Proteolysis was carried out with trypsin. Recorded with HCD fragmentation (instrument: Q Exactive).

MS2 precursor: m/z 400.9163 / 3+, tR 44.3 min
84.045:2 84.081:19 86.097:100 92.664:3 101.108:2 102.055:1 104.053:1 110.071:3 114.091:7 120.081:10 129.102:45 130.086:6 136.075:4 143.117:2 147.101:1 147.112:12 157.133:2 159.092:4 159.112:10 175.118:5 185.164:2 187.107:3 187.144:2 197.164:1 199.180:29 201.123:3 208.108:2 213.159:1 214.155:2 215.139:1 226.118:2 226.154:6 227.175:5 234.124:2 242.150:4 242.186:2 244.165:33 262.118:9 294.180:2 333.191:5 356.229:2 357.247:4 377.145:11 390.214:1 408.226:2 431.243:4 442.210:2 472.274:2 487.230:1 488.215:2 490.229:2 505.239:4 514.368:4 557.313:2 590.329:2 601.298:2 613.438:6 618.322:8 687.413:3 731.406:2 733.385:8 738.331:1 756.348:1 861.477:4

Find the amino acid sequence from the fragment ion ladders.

For precursor m/z 400.9163 and charge 3+: neutral mass 1199.727 Da.

y series | from C-terminus | start H2O + H+ (19.018):
y1 147.112: +128.094 = K
y2 244.165: +97.053 = P
y3 357.247: +113.082 = L/I
y4 472.274: +115.027 = D
y6 733.385: +261.111 = a gap, perhaps F + N
y7 861.477: +128.092 = K
Last y ion to whole peptide (MH+): 339.26 = a gap, left open

Together the steps give (339.26 Da)K(261.111 Da)DLPK, with each open stretch written as its mass. Leu and Ile weigh the same, so both are written L.

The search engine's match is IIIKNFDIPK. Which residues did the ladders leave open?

Gap 339.26 -> III (339.252)
Gap 261.111 -> NF (261.111)
Whole peptide: calculated 1199.728 Da, measured 1199.727.

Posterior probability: 99%
Annotated peaks: [(147.112, "y1"), (244.165, "y2"), (357.247, "y3"), (472.274, "y4"), (733.385, "y6"), (861.477, "y7"), (431.243, "y7^2"), (227.175, "b2"), (129.102, "y1-H2O"), (130.086, "y1-NH3"), (226.154, "y2-H2O"), (356.229, "b6-H2O^2"), (199.180, "a2"), (234.124, "int(NF-CO)"), (242.186, "int(IK)"), (262.118, "int(NF)"), (377.145, "int(NFD)"), (390.214, "int(KNF)"), (490.229, "int(NFDI)"), (505.239, "int(KNFD)"), (84.081, "imm(K-NH3)"), (86.097, "imm(L/I)"), (101.108, "imm(K)"), (120.081, "imm(F)")]